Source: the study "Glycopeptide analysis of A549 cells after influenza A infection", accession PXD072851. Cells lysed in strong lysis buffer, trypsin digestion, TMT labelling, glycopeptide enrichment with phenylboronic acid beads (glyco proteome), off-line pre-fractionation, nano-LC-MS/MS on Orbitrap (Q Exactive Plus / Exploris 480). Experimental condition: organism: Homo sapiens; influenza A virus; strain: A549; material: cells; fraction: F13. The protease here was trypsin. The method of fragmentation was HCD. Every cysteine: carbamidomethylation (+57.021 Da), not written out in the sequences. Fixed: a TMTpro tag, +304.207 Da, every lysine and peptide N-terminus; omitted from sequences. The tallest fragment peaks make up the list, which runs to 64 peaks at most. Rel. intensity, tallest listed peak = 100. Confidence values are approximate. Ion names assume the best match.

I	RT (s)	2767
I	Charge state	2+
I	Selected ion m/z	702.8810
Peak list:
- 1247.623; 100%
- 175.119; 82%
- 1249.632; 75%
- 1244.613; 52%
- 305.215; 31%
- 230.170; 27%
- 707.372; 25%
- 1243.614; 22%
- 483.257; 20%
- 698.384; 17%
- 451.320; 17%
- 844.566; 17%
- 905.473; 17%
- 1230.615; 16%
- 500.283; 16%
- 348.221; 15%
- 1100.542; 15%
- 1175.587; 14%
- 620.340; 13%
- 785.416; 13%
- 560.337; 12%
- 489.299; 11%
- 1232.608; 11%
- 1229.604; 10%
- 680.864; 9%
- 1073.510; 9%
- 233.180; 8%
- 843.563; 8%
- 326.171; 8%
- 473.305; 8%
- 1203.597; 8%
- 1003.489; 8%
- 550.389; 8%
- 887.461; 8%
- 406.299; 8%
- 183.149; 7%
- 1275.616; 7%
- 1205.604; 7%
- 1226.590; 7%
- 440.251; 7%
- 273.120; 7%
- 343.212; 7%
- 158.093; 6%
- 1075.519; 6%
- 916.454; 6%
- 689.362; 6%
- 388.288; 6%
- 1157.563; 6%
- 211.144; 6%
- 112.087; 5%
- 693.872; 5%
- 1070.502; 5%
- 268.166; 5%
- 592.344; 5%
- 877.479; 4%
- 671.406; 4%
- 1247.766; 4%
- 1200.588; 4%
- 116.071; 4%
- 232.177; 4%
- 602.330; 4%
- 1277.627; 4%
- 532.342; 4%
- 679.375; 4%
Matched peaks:
  175.119 y1
  305.215 tag ion
  707.372 b4
  483.257 y4-NH3
  698.384 y6
  905.473 b6
  500.283 y4
  620.340 b3
  785.416 y7
  489.299 b2
  326.171 internal PLD
  1003.489 y9
  887.461 b6-H2O
  273.120 y2-NH3
  158.093 y1-NH3
  916.454 y8
  689.362 b4-H2O
  112.087 Imm-R-NH3
  693.872 precursor-H2O++
  592.344 a3
  877.479 a6
  602.330 b3-H2O
  679.375 a4
Proposed peptides:
  PSMSPTPLDR (confidence 0.99)
Calculated monoisotopic mass: 1403.7403 Da
Mass error: +5.1 ppm
Matched intensity: 36%
Backbone bonds with an ion: 6 of 9
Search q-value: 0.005
Source protein: Serine/arginine repetitive matrix protein 2 (SRRM2, Q9UQ35)
Species: Homo sapiens
Observed mass: 1403.747 Da
Residues the ladder does not order: P5-T6, P7-D9